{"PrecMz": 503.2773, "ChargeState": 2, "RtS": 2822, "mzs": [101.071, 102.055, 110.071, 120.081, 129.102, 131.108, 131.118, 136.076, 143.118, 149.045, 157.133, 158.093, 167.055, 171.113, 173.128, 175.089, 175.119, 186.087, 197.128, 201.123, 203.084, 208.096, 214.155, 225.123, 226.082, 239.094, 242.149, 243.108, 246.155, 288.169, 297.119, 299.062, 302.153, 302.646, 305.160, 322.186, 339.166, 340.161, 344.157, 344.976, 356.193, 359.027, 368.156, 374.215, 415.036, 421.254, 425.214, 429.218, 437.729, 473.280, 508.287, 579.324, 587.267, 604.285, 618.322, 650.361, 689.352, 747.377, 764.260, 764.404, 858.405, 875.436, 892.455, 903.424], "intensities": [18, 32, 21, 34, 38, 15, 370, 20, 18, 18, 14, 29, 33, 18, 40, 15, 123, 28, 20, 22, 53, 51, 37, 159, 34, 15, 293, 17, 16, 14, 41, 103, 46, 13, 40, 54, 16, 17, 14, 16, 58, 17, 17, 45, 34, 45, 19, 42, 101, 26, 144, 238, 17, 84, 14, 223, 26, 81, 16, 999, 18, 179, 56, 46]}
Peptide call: LQNAASVFR - 99%
Formula: C44H72N14O13 | Error: -0.3 ppm | Bonds covered: 8 of 8 | Protein: Cytochrome c-type biogenesis protein H TPR domain-containing protein (AXG93_2528s1230, A0A176WNM6) | Species: Marchantia polymorpha | Neutral mass: 1004.540 Da | Order not fixed by the main ion series: none
Labelled peaks: 764.404 y7 | 242.149 b2 | 579.324 y5 | 650.361 y6 | 875.436 y8-NH3 | 225.123 b2-NH3 | 508.287 y4 | 175.119 y1 | 437.729 y8-H2O(2+) | 747.377 y7-NH3 | 356.193 b3 | 892.455 y8 | 322.186 y2 | 421.254 y3 | 305.160 y2-NH3 | 214.155 a2 | 120.081 immonium F | 158.093 y1-NH3 | 186.087 int NA | 101.071 immonium Q | 243.108 int QN | 339.166 b3-NH3 | 344.157 int NAAS

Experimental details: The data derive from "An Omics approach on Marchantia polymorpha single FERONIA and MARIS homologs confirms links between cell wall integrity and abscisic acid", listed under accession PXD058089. Sampled organism(s): Marchantia polymorpha. The sample: run type: fraction series; material: thallus with rhizoids; pooled conditions: Tak-1, Tak-2, Mpfer-1, Mpmri-1; extract: strong cation exchange fractionation; fraction: SCX fraction 7. The digestion used trypsin. Fragmentation was carried out by HCD, with Q Exactive Plus as the instrument.